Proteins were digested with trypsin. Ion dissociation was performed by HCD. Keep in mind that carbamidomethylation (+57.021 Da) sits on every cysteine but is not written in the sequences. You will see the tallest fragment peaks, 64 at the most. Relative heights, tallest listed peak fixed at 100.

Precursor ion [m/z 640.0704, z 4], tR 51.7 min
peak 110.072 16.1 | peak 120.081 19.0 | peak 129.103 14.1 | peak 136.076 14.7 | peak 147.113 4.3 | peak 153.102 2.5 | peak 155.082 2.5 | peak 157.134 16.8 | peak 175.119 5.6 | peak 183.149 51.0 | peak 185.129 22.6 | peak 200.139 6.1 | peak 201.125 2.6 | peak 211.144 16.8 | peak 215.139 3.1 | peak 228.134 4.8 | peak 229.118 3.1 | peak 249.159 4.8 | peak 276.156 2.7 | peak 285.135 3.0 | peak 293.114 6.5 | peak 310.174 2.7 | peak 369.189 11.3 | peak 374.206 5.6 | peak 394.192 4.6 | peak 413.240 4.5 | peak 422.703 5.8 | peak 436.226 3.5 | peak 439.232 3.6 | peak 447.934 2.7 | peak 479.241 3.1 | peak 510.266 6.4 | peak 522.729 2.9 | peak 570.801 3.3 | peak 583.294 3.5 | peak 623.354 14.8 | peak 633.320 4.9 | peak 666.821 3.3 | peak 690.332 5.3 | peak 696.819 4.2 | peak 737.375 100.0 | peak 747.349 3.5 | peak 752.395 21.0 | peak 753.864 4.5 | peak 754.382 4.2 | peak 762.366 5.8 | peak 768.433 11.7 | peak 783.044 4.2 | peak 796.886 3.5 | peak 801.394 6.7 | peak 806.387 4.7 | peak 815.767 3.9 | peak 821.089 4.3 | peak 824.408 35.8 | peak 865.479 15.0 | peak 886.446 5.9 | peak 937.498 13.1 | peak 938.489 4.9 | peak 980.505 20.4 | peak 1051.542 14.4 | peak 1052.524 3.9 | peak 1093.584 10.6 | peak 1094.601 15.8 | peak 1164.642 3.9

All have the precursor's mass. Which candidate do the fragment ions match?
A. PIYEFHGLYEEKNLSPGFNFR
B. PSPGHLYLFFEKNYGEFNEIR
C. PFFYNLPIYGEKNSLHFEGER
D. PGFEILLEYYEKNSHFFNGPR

A, namely PIYEFHGLYEEKNLSPGFNFR. The counts of b and y ions that match are 15 for A, 1 for B, 1 for C and 5 for D.

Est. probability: 0.99
Ions assigned: 175.119: y(1); 436.226: y(3); 583.294: y(4); 737.375: y(6); 369.189: y(6)++; 824.408: y(7); 937.498: y(8); 1051.542: y(9); 783.044: y(19)+++; 211.144: b(2); 374.206: b(3); 394.192: b(6)++; 422.703: b(7)++; 479.241: b(8)++; 753.864: b(12)++; 806.387: y(7)-H2O; 1052.524: b(18)-H2O++; 183.149: a(2); 155.082: int(PG); 200.139: int(NL-CO); 201.125: int(LS); 228.134: int(NL); 285.135: int(FH); 293.114: int(YE); 110.072: imm(H); 120.081: imm(F); 136.076: imm(Y)